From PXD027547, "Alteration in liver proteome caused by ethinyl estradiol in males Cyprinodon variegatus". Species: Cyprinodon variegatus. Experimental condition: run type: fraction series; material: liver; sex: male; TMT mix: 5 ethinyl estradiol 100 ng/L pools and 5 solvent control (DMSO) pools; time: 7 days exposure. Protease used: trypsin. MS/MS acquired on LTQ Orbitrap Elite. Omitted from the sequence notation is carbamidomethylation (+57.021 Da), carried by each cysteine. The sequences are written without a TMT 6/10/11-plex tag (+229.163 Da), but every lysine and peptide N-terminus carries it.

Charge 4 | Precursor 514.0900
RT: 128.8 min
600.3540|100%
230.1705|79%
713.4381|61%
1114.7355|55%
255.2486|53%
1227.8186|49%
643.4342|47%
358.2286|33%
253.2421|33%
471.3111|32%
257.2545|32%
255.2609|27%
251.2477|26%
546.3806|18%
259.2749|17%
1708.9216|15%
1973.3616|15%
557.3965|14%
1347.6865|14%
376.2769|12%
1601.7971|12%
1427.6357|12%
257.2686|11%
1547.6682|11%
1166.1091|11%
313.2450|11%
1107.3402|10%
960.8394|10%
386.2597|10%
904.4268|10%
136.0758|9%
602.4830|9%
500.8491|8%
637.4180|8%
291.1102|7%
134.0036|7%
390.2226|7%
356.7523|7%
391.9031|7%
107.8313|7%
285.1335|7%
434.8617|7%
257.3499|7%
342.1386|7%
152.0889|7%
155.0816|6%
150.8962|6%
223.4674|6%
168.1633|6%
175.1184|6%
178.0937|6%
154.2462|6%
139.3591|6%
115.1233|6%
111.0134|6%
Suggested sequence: QLELILNKPGLK
Estimated probability: 99%
Not ruled out: none close
Precursor mass error: +1.4 ppm | Backbone bonds with an ion: 10 of 11 | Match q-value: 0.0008 | Protein: Aldo-keto reductase family 1 member D1 (A0A3Q2CBN5) | Location: 175-186 | Precursor neutral mass: 2052.331 Da | Order not shown by the fragments: G10-L11
Explained peaks:
- internal-PG, 155.0816
- whole tag, 230.1705
- b1, 358.2286
- y1, 376.2769
- b2, 471.3111
- y5 2+, 500.8491
- y3, 546.3806
- b3, 600.3540
- y4, 643.4342
- b4, 713.4381
- y6, 1114.7355
- y7, 1227.8186